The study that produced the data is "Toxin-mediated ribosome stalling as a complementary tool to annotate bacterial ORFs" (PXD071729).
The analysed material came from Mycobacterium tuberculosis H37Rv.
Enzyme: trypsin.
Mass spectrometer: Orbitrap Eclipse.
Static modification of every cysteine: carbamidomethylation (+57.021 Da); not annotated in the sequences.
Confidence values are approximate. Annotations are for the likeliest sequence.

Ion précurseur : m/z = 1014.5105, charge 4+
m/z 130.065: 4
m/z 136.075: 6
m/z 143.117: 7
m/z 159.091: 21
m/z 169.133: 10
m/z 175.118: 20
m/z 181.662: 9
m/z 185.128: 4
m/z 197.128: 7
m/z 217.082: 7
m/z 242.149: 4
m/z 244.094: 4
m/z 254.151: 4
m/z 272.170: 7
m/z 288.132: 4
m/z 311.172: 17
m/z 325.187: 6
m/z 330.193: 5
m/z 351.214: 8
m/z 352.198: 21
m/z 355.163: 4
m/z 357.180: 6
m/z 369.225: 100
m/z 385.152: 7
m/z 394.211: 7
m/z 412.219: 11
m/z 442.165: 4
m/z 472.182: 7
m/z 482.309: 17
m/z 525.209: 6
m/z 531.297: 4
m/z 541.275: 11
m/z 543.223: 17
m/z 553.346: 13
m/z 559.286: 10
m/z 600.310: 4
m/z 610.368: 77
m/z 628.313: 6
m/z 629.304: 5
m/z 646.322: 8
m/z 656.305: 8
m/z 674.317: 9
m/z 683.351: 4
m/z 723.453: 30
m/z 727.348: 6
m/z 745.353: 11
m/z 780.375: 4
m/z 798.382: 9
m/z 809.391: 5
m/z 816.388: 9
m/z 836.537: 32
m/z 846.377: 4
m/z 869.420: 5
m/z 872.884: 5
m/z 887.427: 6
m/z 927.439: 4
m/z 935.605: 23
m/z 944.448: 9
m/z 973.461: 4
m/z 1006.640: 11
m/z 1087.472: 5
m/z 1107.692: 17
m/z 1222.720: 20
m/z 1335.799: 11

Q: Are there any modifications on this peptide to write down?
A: Yes, oxidation on M25.

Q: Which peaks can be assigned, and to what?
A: y1 (175.118), y2 (272.170), y3 (369.225), y4 (482.309), y5 (553.346), y6 (610.368), y7 (723.453), y8 (836.537), y9 (935.605), y10 (1006.640), y11 (1107.692), y12 (1222.720), y13 (1335.799), b2 (217.082), b6 (674.317), b7 (745.353), b8 (816.388), b9 (887.427), b10 (944.448), y3-H2O (351.214), y3-NH3 (352.198), b3-H2O (385.152), b4-H2O (472.182), b5-H2O (543.223), b6-H2O (656.305), b7-H2O (727.348), b8-H2O (798.382), b9-H2O (869.420), a6 (646.322), int(VP-CO) (169.133), int(AL) (185.128), int(VP) (197.128), int(AGL) (242.149), int(DQ) (244.094), int(TW) (288.132), int(PVN) (311.172), int(AGLD) (357.180), int(PVNT) (412.219), int(PVNTF) (559.286), Imm-Y (136.075), Imm-W (159.091)

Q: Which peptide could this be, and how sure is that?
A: DTWSALAAAGLDSVPVNTFSYYDQM[+15.9949]LDTAVLLGALPPR (confidence 99%)

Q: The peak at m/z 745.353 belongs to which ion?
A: The signal at m/z 745.353 corresponds to b7, namely the first 7 residues (DTWSALA), charge 1+.

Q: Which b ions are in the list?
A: b2, b6, b7, b8, b9 and b10.